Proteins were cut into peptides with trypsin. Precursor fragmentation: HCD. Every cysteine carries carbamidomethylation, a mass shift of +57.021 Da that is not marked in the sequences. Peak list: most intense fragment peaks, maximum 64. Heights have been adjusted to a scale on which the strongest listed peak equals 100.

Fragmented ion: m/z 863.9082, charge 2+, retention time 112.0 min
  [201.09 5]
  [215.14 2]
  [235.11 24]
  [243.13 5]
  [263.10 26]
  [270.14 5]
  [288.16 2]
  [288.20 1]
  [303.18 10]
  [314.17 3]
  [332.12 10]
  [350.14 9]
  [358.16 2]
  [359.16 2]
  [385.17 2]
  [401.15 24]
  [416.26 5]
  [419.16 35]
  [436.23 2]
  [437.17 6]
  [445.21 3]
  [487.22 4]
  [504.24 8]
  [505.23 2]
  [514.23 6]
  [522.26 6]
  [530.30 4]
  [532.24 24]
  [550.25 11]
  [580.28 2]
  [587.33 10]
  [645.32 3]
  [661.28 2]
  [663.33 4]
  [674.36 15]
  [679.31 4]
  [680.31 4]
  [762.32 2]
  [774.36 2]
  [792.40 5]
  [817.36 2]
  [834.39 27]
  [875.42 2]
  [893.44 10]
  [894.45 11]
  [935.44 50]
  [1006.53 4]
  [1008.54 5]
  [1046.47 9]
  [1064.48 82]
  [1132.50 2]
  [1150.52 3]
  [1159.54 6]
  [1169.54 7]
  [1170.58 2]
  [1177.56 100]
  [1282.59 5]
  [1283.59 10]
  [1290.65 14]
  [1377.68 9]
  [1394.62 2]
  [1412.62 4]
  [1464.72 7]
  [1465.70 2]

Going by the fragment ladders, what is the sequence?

A neutral mass of 1725.802 Da follows from the precursor at m/z 863.9082 with charge 2+.

From a start of water plus a proton (19.018), the y ions read from the C-terminal end:
y2 303.18: +284.16 = a gap that may be Q + R (this step gives no order)
y3 416.26: +113.08 = L/I
y4 530.30: +114.04 = N
y5 587.33: +57.03 = G
y6 674.36: +87.03 = S
y7 834.39: +160.03 = C(+57.02)
y8 935.44: +101.05 = T
y9 1064.48: +129.04 = a mass that would fit E
y10 1177.56: +113.08 = L/I
y11 1290.65: +113.09 = L/I
y12 1377.68: +87.03 = S
Beyond the last y ion, up to the whole peptide (MH+): 349.13 = a gap that may be W + Y (this step gives no order)

Here is the b series, read from the N-terminus and starting from a proton (1.007):
b2 263.10: +262.09 = a gap that may be D + F, or M + M (this step gives no order)
b3 350.14: +87.04 = S
b4 437.17: +87.03 = S
b5 550.25: +113.08 = L/I
b6 663.33: +113.08 = L/I

These singly charged ions give only part of the sequence: (262.09 Da)SSLL(129.04 Da)TCSGNL(284.16 Da). Each L may be isoleucine.

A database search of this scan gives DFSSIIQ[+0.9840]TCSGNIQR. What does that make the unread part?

262.09 = DF (calculated 262.095)
129.04 = Q[+0.9840] (calculated 129.043)
284.16 = QR (calculated 284.160)
Calculated mass 1725.799 Da; observed 1725.802 Da.

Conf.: 0.99
Peaks accounted for: {"215.14": "internal-IQ[+0.9840]-CO", "235.11": "a2", "243.13": "internal-IQ[+0.9840]", "263.10": "b2", "270.14": "internal-SSI-H2O", "288.16": "internal-SSI", "303.18": "y2", "332.12": "b3-H2O", "350.14": "b3", "416.26": "y3", "419.16": "b4-H2O", "437.17": "b4", "522.26": "a5", "530.30": "y4", "532.24": "b5-H2O", "550.25": "b5", "580.28": "y10-H2O++", "587.33": "y5", "645.32": "b6-H2O", "663.33": "b6", "674.36": "y6", "774.36": "b7-H2O", "817.36": "y7-NH3", "834.39": "y7", "875.42": "b8-H2O", "935.44": "y8", "1046.47": "y9-H2O", "1064.48": "y9", "1159.54": "y10-H2O", "1177.56": "y10", "1290.65": "y11", "1377.68": "y12"}